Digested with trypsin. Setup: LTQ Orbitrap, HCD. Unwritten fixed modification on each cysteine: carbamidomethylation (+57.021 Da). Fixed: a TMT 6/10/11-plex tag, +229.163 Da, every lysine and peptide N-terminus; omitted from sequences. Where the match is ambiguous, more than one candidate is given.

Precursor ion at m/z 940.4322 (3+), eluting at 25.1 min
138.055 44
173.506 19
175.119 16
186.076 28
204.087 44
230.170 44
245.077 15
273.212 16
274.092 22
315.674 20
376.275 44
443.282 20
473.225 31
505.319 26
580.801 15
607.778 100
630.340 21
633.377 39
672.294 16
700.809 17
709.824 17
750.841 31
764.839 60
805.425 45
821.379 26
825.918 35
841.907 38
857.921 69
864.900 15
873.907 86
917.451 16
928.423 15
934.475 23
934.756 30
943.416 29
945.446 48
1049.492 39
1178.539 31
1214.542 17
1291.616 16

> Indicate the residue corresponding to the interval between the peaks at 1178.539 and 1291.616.
Delta = 113.077; match: leucine or isoleucine (L/I) (residue mass 113.084).

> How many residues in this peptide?
21 residues long.

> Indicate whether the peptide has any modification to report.
Yes, the peptide is modified: deamidation on N18.

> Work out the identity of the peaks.
230.170 cleaved tag
245.077 internal ED
315.674 b(3)(2+)
376.275 y(1)
473.225 b(6)(2+)
505.319 y(2)
607.778 b(9)(2+)
630.340 b(3)
633.377 y(3)
672.294 b(10)(2+)
700.809 b(11)(2+)
764.839 b(12)(2+)
805.425 y(5)
821.379 b(13)(2+)
917.451 a(6)
928.423 b(6)-NH3
934.475 y(6)
934.756 precursor-NH3(3+)
943.416 b(15)(2+)
945.446 b(6)
1049.492 y(7)
1178.539 y(8)
1214.542 b(9)
1291.616 y(9)

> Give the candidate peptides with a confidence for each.
REDEGEPGDEGQLEDEGN(+0.98)QEK
Certainty: fairly confident
Not ruled out: none

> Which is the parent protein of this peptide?
Transcription elongation factor A protein-like 5 (TCEAL5, Q5H9L2), residues 54 to 74.

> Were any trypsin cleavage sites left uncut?
1, located after R1.

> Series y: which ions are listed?
y1, y2, y3, y5, y6, y7, y8 and y9.